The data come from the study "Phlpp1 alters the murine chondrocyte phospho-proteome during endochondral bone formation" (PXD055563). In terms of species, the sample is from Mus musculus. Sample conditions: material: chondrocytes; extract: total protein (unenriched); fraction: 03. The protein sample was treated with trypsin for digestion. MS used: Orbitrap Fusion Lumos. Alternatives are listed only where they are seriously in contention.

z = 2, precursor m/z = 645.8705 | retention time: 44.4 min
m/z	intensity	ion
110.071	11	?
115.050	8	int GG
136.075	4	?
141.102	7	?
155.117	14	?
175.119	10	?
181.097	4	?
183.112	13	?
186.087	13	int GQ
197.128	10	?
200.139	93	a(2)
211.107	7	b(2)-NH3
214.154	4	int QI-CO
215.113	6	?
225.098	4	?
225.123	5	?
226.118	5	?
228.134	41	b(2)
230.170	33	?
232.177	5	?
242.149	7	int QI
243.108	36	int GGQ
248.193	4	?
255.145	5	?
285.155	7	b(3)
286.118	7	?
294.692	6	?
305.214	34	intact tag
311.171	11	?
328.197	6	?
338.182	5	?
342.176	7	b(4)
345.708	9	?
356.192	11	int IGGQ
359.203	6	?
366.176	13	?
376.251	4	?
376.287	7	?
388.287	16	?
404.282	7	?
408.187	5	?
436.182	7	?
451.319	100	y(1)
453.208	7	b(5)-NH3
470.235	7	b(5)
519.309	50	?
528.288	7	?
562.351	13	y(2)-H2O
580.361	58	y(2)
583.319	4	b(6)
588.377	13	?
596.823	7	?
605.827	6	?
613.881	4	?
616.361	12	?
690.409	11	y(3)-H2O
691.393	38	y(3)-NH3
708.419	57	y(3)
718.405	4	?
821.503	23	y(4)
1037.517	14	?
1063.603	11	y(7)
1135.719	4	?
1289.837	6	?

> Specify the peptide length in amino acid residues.
The peptide has 9 residues.

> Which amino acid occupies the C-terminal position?
That is lysine (K).

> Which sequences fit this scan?
- NIGGQIQEK(tmtpro) | 99%